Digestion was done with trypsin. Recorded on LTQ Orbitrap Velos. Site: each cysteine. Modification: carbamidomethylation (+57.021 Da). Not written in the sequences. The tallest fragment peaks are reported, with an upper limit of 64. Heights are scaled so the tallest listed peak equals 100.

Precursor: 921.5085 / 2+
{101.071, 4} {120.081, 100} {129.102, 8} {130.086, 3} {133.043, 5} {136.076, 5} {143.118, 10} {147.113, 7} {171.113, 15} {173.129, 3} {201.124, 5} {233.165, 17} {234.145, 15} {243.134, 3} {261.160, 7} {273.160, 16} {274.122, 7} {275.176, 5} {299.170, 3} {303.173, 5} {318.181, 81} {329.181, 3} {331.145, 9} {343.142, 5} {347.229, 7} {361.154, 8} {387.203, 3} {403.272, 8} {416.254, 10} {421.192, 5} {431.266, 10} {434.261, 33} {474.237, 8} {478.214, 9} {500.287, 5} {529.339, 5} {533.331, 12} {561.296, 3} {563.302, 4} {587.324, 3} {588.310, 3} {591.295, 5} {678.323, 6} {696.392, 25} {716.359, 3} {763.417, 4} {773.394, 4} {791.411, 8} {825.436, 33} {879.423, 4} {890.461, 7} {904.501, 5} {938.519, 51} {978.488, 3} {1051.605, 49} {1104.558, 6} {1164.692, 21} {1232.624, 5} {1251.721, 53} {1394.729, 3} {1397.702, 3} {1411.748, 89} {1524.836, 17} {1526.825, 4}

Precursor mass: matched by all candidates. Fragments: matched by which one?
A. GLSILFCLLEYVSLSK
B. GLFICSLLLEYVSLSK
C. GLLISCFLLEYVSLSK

Candidate B.

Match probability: 0.99
Explained peaks:
- imm F, 120.081
- y1-H2O, 129.102
- y1-NH3, 130.086
- imm C(cam), 133.043
- imm Y, 136.076
- a2, 143.118
- y1, 147.113
- b2, 171.113
- internal-SL-CO, 173.129
- internal-SL, 201.124
- internal-LF-CO, 233.165
- y2, 234.145
- internal-LE, 243.134
- internal-LF, 261.160
- internal-IC, 274.122
- b3, 318.181
- internal-ICS-H2O, 343.142
- y3, 347.229
- internal-ICS, 361.154
- a4, 403.272
- y4-H2O, 416.254
- internal-FIC, 421.192
- b4, 431.266
- y4, 434.261
- internal-ICSL, 474.237
- y5, 533.331
- a5, 563.302
- b5, 591.295
- b6, 678.323
- y6, 696.392
- a7, 763.417
- b7, 791.411
- y7, 825.436
- b8, 904.501
- y8, 938.519
- y9, 1051.605
- y10, 1164.692
- y11, 1251.721
- y12-NH3, 1394.729
- y12, 1411.748
- y13, 1524.836